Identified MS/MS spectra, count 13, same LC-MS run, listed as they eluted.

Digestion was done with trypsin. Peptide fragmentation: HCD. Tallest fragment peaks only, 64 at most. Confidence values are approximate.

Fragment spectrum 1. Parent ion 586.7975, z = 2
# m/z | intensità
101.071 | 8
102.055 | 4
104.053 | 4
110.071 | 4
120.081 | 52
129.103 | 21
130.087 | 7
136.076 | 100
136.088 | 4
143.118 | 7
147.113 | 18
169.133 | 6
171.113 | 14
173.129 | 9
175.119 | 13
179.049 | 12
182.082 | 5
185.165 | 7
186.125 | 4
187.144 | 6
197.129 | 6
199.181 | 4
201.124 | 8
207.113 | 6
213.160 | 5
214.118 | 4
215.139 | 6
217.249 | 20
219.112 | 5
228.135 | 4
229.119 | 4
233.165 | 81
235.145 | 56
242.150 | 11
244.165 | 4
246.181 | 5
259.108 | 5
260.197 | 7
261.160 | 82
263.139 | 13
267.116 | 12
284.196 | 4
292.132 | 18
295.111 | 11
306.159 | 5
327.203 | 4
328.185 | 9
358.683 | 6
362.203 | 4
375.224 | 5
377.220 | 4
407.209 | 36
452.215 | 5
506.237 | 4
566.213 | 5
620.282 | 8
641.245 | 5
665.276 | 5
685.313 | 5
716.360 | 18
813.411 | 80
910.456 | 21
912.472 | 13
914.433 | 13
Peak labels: 147.113 -> y1 | 246.181 -> y2 | 910.456 -> y8 | 263.139 -> b2 | 665.276 -> b6 | 129.103 -> y1-H2O | 130.087 -> y1-NH3 | 235.145 -> a2 | 136.076 -> imm Y
What it could be:
1. YVADTDYVVK	high
Chemical formula: C54H81N11O18; Theoretical neutral mass: 1171.5761 Da; Backbone bonds with an ion: 4 of 9; Order taken from the database: Y1-V2, A3-D6, Y7-V8

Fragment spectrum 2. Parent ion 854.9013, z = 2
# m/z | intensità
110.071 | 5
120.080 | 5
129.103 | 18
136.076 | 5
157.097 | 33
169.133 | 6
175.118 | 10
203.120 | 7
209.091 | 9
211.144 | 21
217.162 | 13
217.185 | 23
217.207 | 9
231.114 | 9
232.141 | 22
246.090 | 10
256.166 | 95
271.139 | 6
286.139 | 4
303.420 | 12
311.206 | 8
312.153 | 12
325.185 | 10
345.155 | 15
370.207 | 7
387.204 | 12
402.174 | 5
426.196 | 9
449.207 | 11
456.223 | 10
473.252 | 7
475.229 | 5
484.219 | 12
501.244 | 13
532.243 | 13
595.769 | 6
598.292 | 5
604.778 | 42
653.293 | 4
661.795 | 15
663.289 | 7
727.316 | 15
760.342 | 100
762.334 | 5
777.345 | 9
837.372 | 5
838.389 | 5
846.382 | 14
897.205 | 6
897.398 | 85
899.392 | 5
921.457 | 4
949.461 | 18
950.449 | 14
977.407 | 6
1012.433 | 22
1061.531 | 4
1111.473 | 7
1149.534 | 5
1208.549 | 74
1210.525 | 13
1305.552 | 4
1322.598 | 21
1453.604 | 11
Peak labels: 175.118 -> y1 | 232.141 -> y2 | 475.229 -> y5 | 532.243 -> y6 | 663.289 -> y7 | 760.342 -> y8 | 897.398 -> y9 | 449.207 -> y9²⁺ | 1012.433 -> y10 | 1111.473 -> y11 | 1208.549 -> y12 | 604.778 -> y12²⁺ | 1322.598 -> y13 | 661.795 -> y13²⁺ | 1453.604 -> y14 | 727.316 -> y14²⁺ | 157.097 -> b2 | 256.166 -> b3 | 387.204 -> b4 | 501.244 -> b5 | 598.292 -> b6 | 949.461 -> b9 | 595.769 -> y12-H2O²⁺ | 1305.552 -> y13-NH3 | 653.293 -> y13-NH3²⁺ | 484.219 -> b5-NH3 | 129.103 -> a2 | 473.252 -> a5 | 921.457 -> a9 | 846.382 -> p-NH3²⁺ | 246.090 -> internal-MN | 312.153 -> internal-PVD | 426.196 -> internal-NPVD | 110.071 -> imm H
What it could be:
1. GVVMNPVDHPMGGGEGR	very high
Chemical formula: C70H113N23O23S2; Theoretical neutral mass: 1707.7821 Da; Backbone bonds with an ion: 13 of 16; Order taken from the database: G1-V2, G13-E15

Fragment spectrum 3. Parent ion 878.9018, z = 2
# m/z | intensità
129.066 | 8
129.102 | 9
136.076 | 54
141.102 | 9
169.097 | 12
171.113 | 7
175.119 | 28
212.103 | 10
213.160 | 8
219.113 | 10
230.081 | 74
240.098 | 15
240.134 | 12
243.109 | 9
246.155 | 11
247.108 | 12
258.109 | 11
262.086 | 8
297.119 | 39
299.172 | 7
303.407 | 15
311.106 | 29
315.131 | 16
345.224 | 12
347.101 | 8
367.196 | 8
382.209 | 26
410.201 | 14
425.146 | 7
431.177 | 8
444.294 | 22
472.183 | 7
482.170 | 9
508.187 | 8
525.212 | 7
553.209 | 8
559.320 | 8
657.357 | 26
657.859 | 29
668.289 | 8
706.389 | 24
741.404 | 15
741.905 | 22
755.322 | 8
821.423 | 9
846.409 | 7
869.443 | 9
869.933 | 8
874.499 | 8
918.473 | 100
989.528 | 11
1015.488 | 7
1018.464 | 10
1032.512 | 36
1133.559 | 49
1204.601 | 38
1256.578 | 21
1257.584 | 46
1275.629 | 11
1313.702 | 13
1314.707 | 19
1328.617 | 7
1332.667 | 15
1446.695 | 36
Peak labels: 175.119 -> y1 | 246.155 -> y2 | 345.224 -> y3 | 444.294 -> y4 | 559.320 -> y5 | 706.389 -> y6 | 821.423 -> y7 | 918.473 -> y8 | 1032.512 -> y9 | 1133.559 -> y10 | 1204.601 -> y11 | 1275.629 -> y12 | 1332.667 -> y13 | 1446.695 -> y14 | 311.106 -> b2 | 425.146 -> b3 | 482.170 -> b4 | 553.209 -> b5 | 1015.488 -> y9-NH3 | 247.108 -> b2-CH4SO | 525.212 -> a5 | 129.066 -> internal-GA | 171.113 -> internal-VA | 212.103 -> internal-NP | 243.109 -> internal-NGA | 262.086 -> internal-M(ox)N | 136.076 -> imm Y
What it could be:
1. YM(ox)NGAATNPDFDVVAR	very high
Chemical formula: C75H113N21O26S; Theoretical neutral mass: 1755.7886 Da; Backbone bonds with an ion: 14 of 15; Order taken from the database: Y1-M2

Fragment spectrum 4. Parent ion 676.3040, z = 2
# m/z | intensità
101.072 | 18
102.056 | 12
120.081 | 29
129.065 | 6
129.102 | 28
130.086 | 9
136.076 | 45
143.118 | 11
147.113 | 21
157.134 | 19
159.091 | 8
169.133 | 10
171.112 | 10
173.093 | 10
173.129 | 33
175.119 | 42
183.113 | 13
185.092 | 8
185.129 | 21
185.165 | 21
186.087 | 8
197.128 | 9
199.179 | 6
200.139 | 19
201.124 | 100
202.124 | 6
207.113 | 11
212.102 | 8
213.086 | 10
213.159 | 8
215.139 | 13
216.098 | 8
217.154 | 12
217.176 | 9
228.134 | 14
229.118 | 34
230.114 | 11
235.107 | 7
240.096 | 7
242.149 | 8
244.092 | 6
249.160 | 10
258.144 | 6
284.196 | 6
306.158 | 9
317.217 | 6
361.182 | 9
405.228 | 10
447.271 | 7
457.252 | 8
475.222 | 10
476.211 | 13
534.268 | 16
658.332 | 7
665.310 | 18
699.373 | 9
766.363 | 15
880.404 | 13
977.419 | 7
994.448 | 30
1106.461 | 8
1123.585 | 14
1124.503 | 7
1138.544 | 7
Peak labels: 175.119 -> y1 | 306.158 -> y2 | 405.228 -> y3 | 534.268 -> y4 | 665.310 -> y5 | 766.363 -> y6 | 880.404 -> y7 | 994.448 -> y8 | 229.118 -> b2 | 977.419 -> y8-NH3 | 1106.461 -> y9-NH3 | 201.124 -> a2 | 102.056 -> imm E
What it could be:
1. DLENNTMEVMR	very high
Chemical formula: C53H90N16O21S2; Theoretical neutral mass: 1350.5908 Da; Backbone bonds with an ion: 9 of 10; Order taken from the database: D1-L2

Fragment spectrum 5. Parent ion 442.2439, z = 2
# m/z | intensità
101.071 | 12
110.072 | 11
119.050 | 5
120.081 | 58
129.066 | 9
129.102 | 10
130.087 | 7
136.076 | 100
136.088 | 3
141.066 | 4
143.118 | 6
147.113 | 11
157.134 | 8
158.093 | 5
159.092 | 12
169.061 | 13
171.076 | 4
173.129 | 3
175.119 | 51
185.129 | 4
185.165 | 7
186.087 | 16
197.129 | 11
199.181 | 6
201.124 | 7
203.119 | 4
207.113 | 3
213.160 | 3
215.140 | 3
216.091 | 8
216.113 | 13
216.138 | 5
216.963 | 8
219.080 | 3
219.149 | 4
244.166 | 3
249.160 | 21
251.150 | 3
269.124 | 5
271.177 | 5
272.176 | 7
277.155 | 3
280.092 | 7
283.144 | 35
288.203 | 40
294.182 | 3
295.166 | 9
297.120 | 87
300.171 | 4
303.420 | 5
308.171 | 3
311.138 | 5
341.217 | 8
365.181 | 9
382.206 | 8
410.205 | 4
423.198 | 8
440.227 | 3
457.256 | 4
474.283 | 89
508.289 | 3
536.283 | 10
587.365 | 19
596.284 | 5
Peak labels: 175.119 -> y1 | 288.203 -> y2 | 474.283 -> y3 | 587.365 -> y4 | 169.061 -> b2 | 297.120 -> b3 | 410.205 -> b4 | 596.284 -> b5 | 158.093 -> y1-NH3 | 271.177 -> y2-NH3 | 457.256 -> y3-NH3 | 280.092 -> b3-NH3 | 141.066 -> a2 | 269.124 -> a3 | 382.206 -> a4 | 186.087 -> internal-GQ | 272.176 -> internal-IW-CO | 300.171 -> internal-IW | 101.071 -> imm Q | 159.092 -> imm W
What it could be:
1. (pyro)-QGQIWIR	very high
Chemical formula: C41H62N12O10; Theoretical neutral mass: 882.4712 Da; Backbone bonds with an ion: 5 of 6; Order taken from the database: Q1-G2

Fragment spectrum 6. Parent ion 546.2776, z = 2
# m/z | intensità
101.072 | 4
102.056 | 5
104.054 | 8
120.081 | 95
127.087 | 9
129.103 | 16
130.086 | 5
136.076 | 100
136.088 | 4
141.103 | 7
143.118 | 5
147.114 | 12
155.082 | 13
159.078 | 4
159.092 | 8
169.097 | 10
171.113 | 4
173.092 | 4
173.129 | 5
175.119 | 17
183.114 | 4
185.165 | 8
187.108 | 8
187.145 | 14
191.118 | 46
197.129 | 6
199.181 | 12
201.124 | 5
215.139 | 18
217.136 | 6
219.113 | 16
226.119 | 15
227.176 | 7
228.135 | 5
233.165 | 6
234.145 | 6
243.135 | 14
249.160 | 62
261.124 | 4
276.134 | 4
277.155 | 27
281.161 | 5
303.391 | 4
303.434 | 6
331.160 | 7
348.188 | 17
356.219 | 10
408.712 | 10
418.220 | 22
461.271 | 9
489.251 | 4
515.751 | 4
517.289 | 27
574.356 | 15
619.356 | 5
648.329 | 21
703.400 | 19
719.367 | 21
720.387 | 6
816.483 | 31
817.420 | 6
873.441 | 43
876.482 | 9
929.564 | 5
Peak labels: 175.119 -> y1 | 418.220 -> y3 | 517.289 -> y4 | 648.329 -> y5 | 719.367 -> y6 | 408.712 -> y7²⁺ | 873.441 -> y8 | 219.113 -> b2 | 276.134 -> b3 | 191.118 -> a2 | 226.119 -> internal-GPA | 104.054 -> imm M | 120.081 -> imm F | 159.092 -> imm W
What it could be:
1. AFGPAMVGWR	very high
Chemical formula: C51H74N14O11S; Theoretical neutral mass: 1090.5382 Da; Backbone bonds with an ion: 7 of 9; Order taken from the database: A1-F2, G8-W9

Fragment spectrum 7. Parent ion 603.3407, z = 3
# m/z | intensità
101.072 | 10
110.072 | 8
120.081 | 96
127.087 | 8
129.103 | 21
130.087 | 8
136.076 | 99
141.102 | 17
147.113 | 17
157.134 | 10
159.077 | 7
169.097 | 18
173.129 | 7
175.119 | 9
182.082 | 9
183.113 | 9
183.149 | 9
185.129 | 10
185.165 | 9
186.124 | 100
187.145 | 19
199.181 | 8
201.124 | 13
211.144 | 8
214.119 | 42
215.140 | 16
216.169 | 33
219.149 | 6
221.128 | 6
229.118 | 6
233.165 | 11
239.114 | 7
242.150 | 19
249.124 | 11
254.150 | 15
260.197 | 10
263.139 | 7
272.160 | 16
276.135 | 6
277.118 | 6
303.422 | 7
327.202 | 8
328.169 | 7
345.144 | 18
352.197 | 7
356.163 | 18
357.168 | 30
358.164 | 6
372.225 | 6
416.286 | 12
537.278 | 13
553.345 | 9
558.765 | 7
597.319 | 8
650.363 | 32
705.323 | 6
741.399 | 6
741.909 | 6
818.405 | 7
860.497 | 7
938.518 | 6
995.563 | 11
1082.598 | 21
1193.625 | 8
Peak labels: 147.113 -> y1 | 260.197 -> y2 | 416.286 -> y4 | 553.345 -> y5 | 995.563 -> y10 | 1082.598 -> y11 | 741.399 -> y15²⁺ | 214.119 -> b2 | 327.202 -> b3 | 129.103 -> y1-H2O | 130.087 -> y1-NH3 | 1193.625 -> y12-NH3 | 597.319 -> y12-NH3²⁺ | 186.124 -> a2 | 254.150 -> internal-ISA-H2O | 272.160 -> internal-ISA | 352.197 -> internal-TLH | 101.072 -> imm Q | 110.072 -> imm H
What it could be:
1. NVISALQSGGNTLHGVLK	high
Chemical formula: C78H134N24O25; Theoretical neutral mass: 1806.9952 Da; Backbone bonds with an ion: 8 of 17; Order taken from the database: N1-V2, S4-Q7, G9-L13, G15-V16

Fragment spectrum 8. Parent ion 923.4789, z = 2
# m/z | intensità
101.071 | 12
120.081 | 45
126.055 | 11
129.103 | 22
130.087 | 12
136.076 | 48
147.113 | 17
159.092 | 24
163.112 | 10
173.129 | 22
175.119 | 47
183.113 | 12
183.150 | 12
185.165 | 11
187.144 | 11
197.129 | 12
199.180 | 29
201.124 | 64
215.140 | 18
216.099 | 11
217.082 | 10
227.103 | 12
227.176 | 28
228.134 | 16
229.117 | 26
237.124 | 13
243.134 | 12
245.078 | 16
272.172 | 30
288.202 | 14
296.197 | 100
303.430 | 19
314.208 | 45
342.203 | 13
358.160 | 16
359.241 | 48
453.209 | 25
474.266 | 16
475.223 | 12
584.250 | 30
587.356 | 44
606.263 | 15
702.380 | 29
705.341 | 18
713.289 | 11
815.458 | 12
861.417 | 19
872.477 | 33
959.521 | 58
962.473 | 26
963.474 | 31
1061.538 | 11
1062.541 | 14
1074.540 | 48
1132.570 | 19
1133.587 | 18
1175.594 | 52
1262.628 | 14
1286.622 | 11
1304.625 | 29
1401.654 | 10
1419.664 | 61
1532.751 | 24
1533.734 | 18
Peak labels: 175.119 -> y1 | 288.202 -> y2 | 359.241 -> y3 | 474.266 -> y4 | 587.356 -> y5 | 702.380 -> y6 | 815.458 -> y7 | 872.477 -> y8 | 959.521 -> y9 | 1074.540 -> y10 | 1175.594 -> y11 | 1304.625 -> y12 | 1419.664 -> y13 | 1532.751 -> y14 | 201.124 -> b2 | 314.208 -> b3 | 1286.622 -> y12-H2O | 1401.654 -> y13-H2O | 183.113 -> b2-H2O | 296.197 -> b3-H2O | 173.129 -> a2 | 199.180 -> internal-IL-CO | 217.082 -> internal-TD | 227.176 -> internal-IL | 229.117 -> internal-LD | 245.078 -> internal-DE | 342.203 -> internal-ILD | 358.160 -> internal-LDE
What it could be:
1. LSILDETDSGLDIDALR	very high
Chemical formula: C78H132N20O31; Theoretical neutral mass: 1844.9367 Da; Backbone bonds with an ion: 15 of 16; Order taken from the database: L1-S2

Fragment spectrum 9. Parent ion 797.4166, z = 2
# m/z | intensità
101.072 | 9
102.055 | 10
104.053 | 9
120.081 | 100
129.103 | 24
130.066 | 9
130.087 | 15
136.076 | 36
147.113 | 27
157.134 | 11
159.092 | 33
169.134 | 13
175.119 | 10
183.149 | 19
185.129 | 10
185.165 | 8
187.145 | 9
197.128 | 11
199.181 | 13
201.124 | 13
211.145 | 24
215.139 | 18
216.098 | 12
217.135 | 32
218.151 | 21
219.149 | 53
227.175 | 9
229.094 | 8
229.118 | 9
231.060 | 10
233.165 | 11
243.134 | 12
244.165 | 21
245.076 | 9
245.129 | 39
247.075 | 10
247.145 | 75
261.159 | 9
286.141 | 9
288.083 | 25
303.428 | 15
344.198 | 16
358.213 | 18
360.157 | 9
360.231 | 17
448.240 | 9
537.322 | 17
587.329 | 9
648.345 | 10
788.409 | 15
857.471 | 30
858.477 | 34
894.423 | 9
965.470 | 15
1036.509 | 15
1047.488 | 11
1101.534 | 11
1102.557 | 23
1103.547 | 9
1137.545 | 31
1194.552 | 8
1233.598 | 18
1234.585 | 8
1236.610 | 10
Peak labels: 147.113 -> y1 | 218.151 -> y2 | 448.240 -> y4 | 894.423 -> y8 | 965.470 -> y9 | 1036.509 -> y10 | 1137.545 -> y11 | 1236.610 -> y12 | 211.145 -> b2 | 358.213 -> b3 | 129.103 -> y1-H2O | 130.087 -> y1-NH3 | 201.124 -> y2-NH3 | 183.149 -> a2 | 788.409 -> p-H2O²⁺ | 344.198 -> internal-PFV | 102.055 -> imm E | 104.053 -> imm M | 120.081 -> imm F
What it could be:
1. IPFVTAAMDTVTEAK	very high
Chemical formula: C71H116N16O23S; Theoretical neutral mass: 1592.8120 Da; Backbone bonds with an ion: 9 of 14; Order taken from the database: I1-P2, M8-V11, T12-E13

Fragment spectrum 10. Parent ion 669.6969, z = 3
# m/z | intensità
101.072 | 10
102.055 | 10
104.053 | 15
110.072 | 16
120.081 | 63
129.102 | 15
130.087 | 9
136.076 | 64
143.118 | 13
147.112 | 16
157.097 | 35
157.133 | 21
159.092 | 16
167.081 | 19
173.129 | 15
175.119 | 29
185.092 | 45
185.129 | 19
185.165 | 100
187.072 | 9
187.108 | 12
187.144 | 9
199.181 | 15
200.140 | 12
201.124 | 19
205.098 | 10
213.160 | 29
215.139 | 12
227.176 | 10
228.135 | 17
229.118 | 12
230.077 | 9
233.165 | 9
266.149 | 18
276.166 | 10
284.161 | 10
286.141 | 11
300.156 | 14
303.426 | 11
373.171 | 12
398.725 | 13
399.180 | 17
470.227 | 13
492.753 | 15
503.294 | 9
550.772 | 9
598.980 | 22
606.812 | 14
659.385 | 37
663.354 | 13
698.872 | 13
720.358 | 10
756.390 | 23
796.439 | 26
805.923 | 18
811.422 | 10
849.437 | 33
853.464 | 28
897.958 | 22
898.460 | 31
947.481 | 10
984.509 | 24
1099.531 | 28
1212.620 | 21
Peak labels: 175.119 -> y1 | 276.166 -> y2 | 503.294 -> y4 | 659.385 -> y6 | 796.439 -> y7 | 398.725 -> y7²⁺ | 853.464 -> y8 | 984.509 -> y9 | 492.753 -> y9²⁺ | 1099.531 -> y10 | 1212.620 -> y11 | 606.812 -> y11²⁺ | 663.354 -> y12²⁺ | 698.872 -> y13²⁺ | 756.390 -> y14²⁺ | 805.923 -> y15²⁺ | 849.437 -> y16²⁺ | 897.958 -> y17²⁺ | 598.980 -> y17³⁺ | 213.160 -> b2 | 185.165 -> a2 | 129.102 -> internal-GV-CO | 157.097 -> internal-GV | 157.133 -> internal-AL-CO | 167.081 -> internal-PS-H2O | 185.092 -> internal-PS | 185.129 -> internal-AL | 187.072 -> internal-DA | 187.108 -> internal-SV | 187.144 -> internal-LT-CO | 199.181 -> internal-LL-CO | 200.140 -> internal-NL-CO | 201.124 -> internal-LD-CO | 215.139 -> internal-LT | 227.176 -> internal-LL | 228.135 -> internal-NL | 229.118 -> internal-LD | 266.149 -> internal-VPS-H2O | 284.161 -> internal-VPS | 286.141 -> internal-VDA | 300.156 -> internal-DAL | 373.171 -> internal-SVDA | 470.227 -> internal-PSVDA | 104.053 -> imm M | 110.072 -> imm H | 898.460 -> y17²⁺ 13C
What it could be:
1. LVPSVDALLDMGHGVNLTR	very high
Chemical formula: C87H147N25O27S; Theoretical neutral mass: 2006.0619 Da; Backbone bonds with an ion: 15 of 18; Order taken from the database: L1-V2, G14-V15, N16-L17

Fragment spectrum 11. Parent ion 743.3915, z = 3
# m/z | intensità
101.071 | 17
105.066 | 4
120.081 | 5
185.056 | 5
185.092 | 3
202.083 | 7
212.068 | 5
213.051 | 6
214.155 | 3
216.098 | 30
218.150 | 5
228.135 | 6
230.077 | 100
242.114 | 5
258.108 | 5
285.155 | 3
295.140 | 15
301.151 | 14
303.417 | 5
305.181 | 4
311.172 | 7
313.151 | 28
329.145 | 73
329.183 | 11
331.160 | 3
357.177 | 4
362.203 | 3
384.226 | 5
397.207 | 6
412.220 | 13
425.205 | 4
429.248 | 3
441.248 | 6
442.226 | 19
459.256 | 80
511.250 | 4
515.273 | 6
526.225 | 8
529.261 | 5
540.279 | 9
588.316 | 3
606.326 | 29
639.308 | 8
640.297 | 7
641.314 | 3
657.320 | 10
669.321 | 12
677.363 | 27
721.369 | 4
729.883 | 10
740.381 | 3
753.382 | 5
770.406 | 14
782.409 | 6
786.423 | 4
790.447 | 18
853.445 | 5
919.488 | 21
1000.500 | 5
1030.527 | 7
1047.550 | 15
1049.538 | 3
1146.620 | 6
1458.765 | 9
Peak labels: 218.150 -> y2 | 305.181 -> y3 | 362.203 -> y4 | 459.256 -> y5 | 606.326 -> y6 | 677.363 -> y7 | 790.447 -> y8 | 919.488 -> y9 | 1047.550 -> y10 | 1146.620 -> y11 | 1458.765 -> y14 | 729.883 -> y14²⁺ | 786.423 -> y15²⁺ | 230.077 -> b2 | 329.145 -> b3 | 442.226 -> b4 | 529.261 -> b5 | 657.320 -> b6 | 770.406 -> b7 | 441.248 -> y5-H2O | 588.316 -> y6-H2O | 1030.527 -> y10-NH3 | 515.273 -> y10-H2O²⁺ | 721.369 -> y14-NH3²⁺ | 212.068 -> b2-H2O | 213.051 -> b2-NH3 | 425.205 -> b4-NH3 | 511.250 -> b5-H2O | 639.308 -> b6-H2O | 640.297 -> b6-NH3 | 753.382 -> b7-NH3 | 202.083 -> a2 | 301.151 -> a3 | 185.092 -> internal-PS | 216.098 -> internal-SQ | 228.135 -> internal-QV | 242.114 -> internal-PGS | 258.108 -> internal-QE | 295.140 -> internal-PSQ-H2O | 311.172 -> internal-ISQ-H2O | 313.151 -> internal-PSQ | 329.183 -> internal-ISQ | 357.177 -> internal-VQE | 412.220 -> internal-PSQV | 429.248 -> internal-LAFP | 540.279 -> internal-PSQVQ | 669.321 -> internal-PSQVQE | 101.071 -> imm Q | 120.081 -> imm F
What it could be:
1. DNVISQIPSQVQELAFPGSAK	very high
Chemical formula: C98H158N26O33; Theoretical neutral mass: 2227.1485 Da; Backbone bonds with an ion: 16 of 20; Order taken from the database: D1-N2, P8-Q10, A20-K21

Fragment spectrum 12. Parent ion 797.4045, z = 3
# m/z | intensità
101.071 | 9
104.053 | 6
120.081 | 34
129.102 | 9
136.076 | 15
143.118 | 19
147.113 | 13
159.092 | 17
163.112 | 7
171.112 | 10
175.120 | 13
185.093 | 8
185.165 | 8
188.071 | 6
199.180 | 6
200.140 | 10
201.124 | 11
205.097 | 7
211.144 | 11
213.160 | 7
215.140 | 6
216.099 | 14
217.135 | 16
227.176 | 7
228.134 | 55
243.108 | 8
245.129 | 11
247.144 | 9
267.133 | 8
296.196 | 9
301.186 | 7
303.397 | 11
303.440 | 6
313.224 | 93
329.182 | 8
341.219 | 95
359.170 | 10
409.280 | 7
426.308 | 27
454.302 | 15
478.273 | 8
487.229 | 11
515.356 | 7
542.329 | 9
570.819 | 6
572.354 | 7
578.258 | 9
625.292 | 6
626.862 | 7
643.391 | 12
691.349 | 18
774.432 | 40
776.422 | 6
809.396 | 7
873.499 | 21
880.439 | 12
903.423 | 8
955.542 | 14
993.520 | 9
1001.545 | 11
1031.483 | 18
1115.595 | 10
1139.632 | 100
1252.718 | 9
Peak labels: 175.120 -> y1 | 572.354 -> y5 | 643.391 -> y6 | 774.432 -> y7 | 873.499 -> y8 | 1001.545 -> y9 | 1115.595 -> y10 | 211.144 -> b2 | 691.349 -> b6 | 903.423 -> b8 | 1031.483 -> b9 | 359.170 -> internal-PFN | 487.229 -> internal-QPFN | 578.258 -> internal-PFFAD | 101.071 -> imm Q | 104.053 -> imm M | 120.081 -> imm F
What it could be:
1. IPFFADPDQPFNQVMANVALR	very high
Chemical formula: C110H164N28O30S; Theoretical neutral mass: 2389.1889 Da; Backbone bonds with an ion: 11 of 20; Order taken from the database: I1-P2, F3-D6, P7-D8, P10-F11, N17-L20

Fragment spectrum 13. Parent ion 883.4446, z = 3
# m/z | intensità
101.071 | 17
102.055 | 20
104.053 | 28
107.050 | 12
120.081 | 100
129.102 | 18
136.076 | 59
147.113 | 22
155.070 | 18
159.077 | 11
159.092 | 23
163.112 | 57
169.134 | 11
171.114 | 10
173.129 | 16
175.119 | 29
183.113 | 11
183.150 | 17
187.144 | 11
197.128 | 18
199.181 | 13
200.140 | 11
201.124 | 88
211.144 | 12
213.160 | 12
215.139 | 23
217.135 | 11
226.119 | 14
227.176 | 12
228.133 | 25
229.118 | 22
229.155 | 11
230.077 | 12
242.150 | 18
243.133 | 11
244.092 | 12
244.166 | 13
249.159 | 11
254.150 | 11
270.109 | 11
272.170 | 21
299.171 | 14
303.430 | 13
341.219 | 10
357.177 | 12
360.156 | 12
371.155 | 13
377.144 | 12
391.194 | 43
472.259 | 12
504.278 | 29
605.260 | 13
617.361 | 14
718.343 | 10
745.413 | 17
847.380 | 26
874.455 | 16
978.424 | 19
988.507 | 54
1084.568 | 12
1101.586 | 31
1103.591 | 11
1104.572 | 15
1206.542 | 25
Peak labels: 175.119 -> y1 | 391.194 -> y3 | 504.278 -> y4 | 617.361 -> y5 | 745.413 -> y6 | 874.455 -> y7 | 988.507 -> y8 | 1101.586 -> y9 | 229.118 -> b2 | 1206.542 -> b11 | 1084.568 -> y9-NH3 | 201.124 -> a2 | 270.109 -> internal-PGD | 341.219 -> internal-ILN | 357.177 -> internal-LNE | 360.156 -> internal-MLD | 371.155 -> internal-PGDT | 605.260 -> internal-PGDTSF | 101.071 -> imm Q | 102.055 -> imm E | 104.053 -> imm M | 120.081 -> imm F
What it could be:
1. DIPGDTSFLEMLDILNEQLISER	high
Chemical formula: C115H186N28O41S; Theoretical neutral mass: 2647.3051 Da; Backbone bonds with an ion: 10 of 22; Order taken from the database: D1-I2, P3-M11, L12-I14, S21-E22